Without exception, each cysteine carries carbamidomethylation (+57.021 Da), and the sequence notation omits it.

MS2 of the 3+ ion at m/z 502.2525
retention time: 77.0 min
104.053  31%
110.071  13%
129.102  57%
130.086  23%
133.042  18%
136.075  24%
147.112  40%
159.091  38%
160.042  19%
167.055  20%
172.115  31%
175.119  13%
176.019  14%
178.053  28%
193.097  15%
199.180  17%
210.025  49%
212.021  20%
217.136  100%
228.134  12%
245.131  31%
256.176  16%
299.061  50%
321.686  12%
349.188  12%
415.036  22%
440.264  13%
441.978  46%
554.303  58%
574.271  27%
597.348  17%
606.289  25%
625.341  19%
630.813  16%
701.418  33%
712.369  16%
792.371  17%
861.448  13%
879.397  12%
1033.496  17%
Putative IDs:
#1 MLLNGDCPESLKK [0.90]
Elemental formula: C63H109N17O21S2 | Calculated monoisotopic mass: 1503.7425 Da | Mass error: -4.6 ppm | Backbone bonds with an ion: 6 of 12 | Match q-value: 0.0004 | Taxon: Homo sapiens | Order not shown by the fragments: M1-L2, G5-D6, P8-K12
What each peak is: 147.112 (y(1) +K), 701.418 (y(6)), 861.448 (y(7) +C), 1033.496 (y(9) +GD), 574.271 (y(10)(2+) +N), 630.813 (y(11)(2+) +L), 245.131 (b(2) +ML), 129.102 (y(1)-18), 130.086 (y(1)-17), 217.136 (a(2)), 104.053 (imm M), 133.042 (imm C(cam))

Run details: The study's record names Homo sapiens and Mus musculus. The proteins had been digested by trypsin. These spectra were measured on Q Exactive.